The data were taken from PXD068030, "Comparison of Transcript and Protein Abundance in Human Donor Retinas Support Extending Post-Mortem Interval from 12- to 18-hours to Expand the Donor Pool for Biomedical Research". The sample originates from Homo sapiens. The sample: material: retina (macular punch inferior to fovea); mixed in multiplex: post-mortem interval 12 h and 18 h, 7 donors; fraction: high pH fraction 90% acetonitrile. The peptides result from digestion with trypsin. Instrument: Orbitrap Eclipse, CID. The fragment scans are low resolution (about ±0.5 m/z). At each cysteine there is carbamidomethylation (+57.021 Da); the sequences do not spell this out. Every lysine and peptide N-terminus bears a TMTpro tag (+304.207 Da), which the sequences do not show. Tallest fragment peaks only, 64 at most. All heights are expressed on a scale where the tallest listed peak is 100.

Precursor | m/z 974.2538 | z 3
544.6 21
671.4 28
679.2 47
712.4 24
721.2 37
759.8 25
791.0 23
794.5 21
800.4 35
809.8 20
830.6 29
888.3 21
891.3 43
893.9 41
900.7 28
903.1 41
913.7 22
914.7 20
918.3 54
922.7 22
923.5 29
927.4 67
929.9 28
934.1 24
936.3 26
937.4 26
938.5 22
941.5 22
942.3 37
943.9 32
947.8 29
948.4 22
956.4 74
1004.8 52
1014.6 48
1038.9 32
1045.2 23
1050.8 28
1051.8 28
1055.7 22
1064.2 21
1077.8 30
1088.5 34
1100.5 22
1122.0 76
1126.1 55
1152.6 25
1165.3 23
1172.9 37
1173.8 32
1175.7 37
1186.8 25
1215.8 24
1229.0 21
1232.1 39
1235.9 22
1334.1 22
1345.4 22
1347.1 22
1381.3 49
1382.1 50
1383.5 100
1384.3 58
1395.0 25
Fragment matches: y3 +EVK (679.2), y4 +D (794.5), y11++ (956.4), y12++ +P (1004.8), y14++ +EL (1126.1), y16++ +IV (1232.1), b4 (671.4), b5 +E (800.4), b6 +L (913.7), b13++ (1014.6), b14++ +V (1064.2), b15++ +D (1122.0), b17++ +EV (1235.9)
Rank 1: PGIVELPTLEELKVDEVK (prob. 99%)
PTMs: only the fixed ones
Theoretical neutral mass: 2919.7354 Da
Precursor error: +1.4 ppm
Explained intensity: 25%
Backbone bonds with an ion: 9 of 17
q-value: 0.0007
Organism: Homo sapiens
Observed mass: 2919.740 Da
Residues the ladder does not order: P1-G2, I3-V4, T8-K13, E16-V17